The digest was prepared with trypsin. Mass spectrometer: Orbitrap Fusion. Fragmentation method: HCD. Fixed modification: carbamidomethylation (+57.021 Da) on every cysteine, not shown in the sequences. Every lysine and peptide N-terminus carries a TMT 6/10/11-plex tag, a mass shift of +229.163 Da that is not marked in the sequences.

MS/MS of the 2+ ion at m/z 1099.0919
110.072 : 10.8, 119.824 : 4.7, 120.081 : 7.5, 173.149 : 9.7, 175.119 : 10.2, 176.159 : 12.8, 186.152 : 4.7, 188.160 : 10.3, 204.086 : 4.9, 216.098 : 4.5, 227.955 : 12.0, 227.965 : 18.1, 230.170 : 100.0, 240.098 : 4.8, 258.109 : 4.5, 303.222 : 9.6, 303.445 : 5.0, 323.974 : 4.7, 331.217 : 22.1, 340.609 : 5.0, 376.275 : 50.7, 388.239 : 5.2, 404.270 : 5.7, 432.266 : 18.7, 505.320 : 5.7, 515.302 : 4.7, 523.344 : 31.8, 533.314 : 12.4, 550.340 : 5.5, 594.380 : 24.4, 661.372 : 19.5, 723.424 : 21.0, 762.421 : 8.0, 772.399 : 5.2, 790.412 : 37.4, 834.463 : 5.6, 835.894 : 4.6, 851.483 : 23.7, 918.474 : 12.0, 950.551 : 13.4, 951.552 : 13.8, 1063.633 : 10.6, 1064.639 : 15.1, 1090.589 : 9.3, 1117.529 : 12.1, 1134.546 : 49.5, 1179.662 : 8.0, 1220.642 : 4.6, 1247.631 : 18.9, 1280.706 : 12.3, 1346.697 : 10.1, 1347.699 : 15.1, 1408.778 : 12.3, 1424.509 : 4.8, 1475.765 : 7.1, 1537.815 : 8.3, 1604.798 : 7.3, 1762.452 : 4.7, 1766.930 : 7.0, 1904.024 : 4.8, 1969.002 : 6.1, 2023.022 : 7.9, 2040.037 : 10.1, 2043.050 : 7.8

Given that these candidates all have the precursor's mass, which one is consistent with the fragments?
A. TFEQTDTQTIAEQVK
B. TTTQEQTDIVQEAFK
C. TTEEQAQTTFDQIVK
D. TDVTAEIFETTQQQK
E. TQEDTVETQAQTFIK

B, that is, TTTQEQTDIVQEAFK. Matches among the b and y ions: 2 for A, 16 for B, 3 for C, 2 for D and 3 for E.

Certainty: very high, 99%
Assigned peaks: 120.081 = imm F, 230.170 = tag ion, 240.098 = internal-QE-H2O, 258.109 = internal-QE, 303.222 = a1, 331.217 = b1, 376.275 = y1, 404.270 = a2, 432.266 = b2, 505.320 = a3, 515.302 = b3-H2O, 523.344 = y2, 533.314 = b3, 594.380 = y3, 661.372 = b4, 723.424 = y4, 762.421 = a5, 772.399 = b5-H2O, 790.412 = b5, 834.463 = y5-NH3, 851.483 = y5, 918.474 = b6, 950.551 = y6, 951.552 = y6+i, 1063.633 = y7, 1117.529 = b8-NH3, 1134.546 = b8, 1247.631 = b9, 1346.697 = b10, 1347.699 = b10+i